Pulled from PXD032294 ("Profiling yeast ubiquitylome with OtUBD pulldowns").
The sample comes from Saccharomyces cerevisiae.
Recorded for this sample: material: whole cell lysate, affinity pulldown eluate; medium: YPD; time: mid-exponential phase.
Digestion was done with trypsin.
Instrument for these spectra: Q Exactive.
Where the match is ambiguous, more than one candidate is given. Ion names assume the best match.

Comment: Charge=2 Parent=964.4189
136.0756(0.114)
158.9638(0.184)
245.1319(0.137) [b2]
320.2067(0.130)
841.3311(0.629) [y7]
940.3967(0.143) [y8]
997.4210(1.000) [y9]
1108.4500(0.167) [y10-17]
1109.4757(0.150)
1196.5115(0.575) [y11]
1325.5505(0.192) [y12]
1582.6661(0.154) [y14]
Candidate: IMTEQEAQGVSMGEMMR
Confidence: 0.90
Modifications: none
Formula: C76H130N22O28S4
Theoretical neutral mass: 1926.8308 Da
Mass error: -3.9 ppm
Bond coverage: 7 of 16
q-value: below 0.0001